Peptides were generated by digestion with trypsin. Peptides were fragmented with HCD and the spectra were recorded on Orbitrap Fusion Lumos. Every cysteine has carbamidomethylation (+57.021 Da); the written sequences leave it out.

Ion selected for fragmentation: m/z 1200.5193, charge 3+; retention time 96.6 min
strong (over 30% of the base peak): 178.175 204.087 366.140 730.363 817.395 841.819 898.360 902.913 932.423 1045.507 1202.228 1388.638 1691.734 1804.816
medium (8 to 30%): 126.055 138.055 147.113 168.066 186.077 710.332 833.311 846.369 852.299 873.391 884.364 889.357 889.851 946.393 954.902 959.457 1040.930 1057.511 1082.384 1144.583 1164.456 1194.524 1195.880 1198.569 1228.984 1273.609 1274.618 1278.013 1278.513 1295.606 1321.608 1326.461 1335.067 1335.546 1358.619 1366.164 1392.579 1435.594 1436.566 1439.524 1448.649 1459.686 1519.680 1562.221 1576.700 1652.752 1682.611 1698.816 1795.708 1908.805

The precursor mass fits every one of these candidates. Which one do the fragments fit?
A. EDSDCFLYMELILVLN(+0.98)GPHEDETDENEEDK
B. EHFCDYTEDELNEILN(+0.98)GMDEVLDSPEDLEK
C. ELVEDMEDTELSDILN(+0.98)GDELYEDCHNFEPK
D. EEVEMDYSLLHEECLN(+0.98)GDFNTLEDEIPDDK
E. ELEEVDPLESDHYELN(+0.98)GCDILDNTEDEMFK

The peptide is EHFCDYTEDELNEILN(+0.98)GMDEVLDSPEDLEK (B).

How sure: 0.98
Peak identities: 147.11 is y1+ | 730.36 is y6+ | 817.40 is y7+ | 833.31 is b13-NH3++ | 841.82 is b13++ | 846.37 is y15++ | 852.30 is b6+ | 889.36 is b14-H2O++ | 889.85 is b14-NH3++ | 898.36 is b14++ | 902.91 is y16++ | 932.42 is y8+ | 946.39 is b15-NH3++ | 954.90 is b15++ | 959.46 is y17++ | 1040.93 is b17++ | 1045.51 is y9+ | 1082.38 is b8+ | 1144.58 is y10+ | 1194.52 is precursor-H2O+++ | 1273.61 is y11+ | 1278.01 is b21++ | 1278.51 is b21++ M+1 | 1326.46 is b10+ | 1388.64 is y12+ | 1435.59 is b24++ | 1439.52 is b11+ | 1519.68 is y13+ | 1576.70 is y14+ | 1682.61 is b13+ | 1691.73 is y15+ | 1795.71 is b14+ | 1804.82 is y16+ | 1908.81 is b15+